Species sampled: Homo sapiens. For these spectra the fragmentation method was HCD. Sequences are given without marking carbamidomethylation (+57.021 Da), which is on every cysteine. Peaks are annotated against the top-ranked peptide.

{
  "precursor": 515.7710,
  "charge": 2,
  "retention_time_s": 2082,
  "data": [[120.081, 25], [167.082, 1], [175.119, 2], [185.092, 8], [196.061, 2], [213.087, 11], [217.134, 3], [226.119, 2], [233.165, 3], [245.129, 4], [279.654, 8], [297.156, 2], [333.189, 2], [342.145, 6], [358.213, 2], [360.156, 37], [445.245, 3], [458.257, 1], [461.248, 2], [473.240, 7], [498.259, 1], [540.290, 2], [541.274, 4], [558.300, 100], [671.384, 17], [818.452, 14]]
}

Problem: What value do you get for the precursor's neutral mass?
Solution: The expression (m/z − 1.00728) × 2 evaluates to 1029.527 Da.

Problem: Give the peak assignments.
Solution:
| m/z | ion |
|---|---|
| 175.119 | y1 +R |
| 333.189 | y3 +AS |
| 461.248 | y4 +Q |
| 558.300 | y5 +P |
| 279.654 | y5^2+ |
| 671.384 | y6 +L |
| 818.452 | y7 +F |
| 458.257 | y8^2+ +P |
| 213.087 | b2 +N(deam)P |
| 360.156 | b3 +F |
| 473.240 | b4 +L |
| 540.290 | y5-H2O |
| 541.274 | y5-NH3 |
| 196.061 | b2-NH3 |
| 342.145 | b3-H2O |
| 185.092 | a2 |
| 445.245 | a4 |
| 217.134 | PF-CO internal |
| 226.119 | PQ internal |
| 245.129 | PF internal |
| 297.156 | PQA internal |
| 358.213 | PFL internal |
| 120.081 | Imm-F |

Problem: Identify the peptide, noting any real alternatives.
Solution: N(deam)PFLPQASR (99%)

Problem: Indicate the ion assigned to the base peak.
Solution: m/z 558.300 represents y5, namely the last 5 residues (PQASR), charge 1+.

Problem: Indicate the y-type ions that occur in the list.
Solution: y1, y3, y4, y5, y6, y7 and y8.

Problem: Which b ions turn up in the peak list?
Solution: b2, b3 and b4.